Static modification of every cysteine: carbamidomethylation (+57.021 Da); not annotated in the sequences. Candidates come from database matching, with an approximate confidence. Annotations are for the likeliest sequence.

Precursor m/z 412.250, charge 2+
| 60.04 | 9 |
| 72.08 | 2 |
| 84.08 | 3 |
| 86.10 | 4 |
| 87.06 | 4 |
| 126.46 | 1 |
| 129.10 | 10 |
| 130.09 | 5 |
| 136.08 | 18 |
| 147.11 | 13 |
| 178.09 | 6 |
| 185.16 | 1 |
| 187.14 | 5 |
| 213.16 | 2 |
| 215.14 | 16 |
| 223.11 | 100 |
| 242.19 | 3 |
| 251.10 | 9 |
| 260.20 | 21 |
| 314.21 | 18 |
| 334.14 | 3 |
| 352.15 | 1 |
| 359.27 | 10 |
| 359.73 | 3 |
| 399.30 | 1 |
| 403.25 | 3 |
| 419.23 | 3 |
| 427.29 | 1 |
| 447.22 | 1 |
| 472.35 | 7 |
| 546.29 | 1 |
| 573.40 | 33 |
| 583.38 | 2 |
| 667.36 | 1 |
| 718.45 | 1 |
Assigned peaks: {"y1": 147.11, "y2": 260.20, "y3": 359.27, "y4": 472.35, "y5": 573.40, "b2": 251.10, "b3": 352.15, "y1-H2O": 129.10, "y1-NH3": 130.09, "y2-H2O": 242.19, "y6-H2O": 718.45, "y6-H2O++": 359.73, "b3-H2O": 334.14, "b4-H2O": 447.22, "b5-H2O": 546.29, "a1": 60.04, "a2": 223.11, "prec-H2O++": 403.25, "internal LV-CO": 185.16, "internal TL-CO": 187.14, "internal LV": 213.16, "internal TL": 215.14, "internal TLV": 314.21, "internal TLVL": 427.29, "Imm-V": 72.08, "Imm-K-NH3": 84.08, "Imm-L/I": 86.10, "Imm-Y": 136.08}
Top hit: SYTLVLK
Posterior probability: 99%
Elemental formula: C39H66N8O11; Backbone bonds with an ion: 5 of 6; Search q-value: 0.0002

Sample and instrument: Sample source (organism): Sordaria macrospora. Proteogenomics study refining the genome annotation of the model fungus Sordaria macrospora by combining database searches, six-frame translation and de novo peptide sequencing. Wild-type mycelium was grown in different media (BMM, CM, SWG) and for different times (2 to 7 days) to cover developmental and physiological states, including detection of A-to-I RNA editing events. Sample details: strain: R19027 (wild type); genotype: wild type; genome: PRJNA391581; material: mycelium; time: 7 days; medium: BMM liquid medium; method: trypsin digestion, pH 8. Proteolysis: trypsin.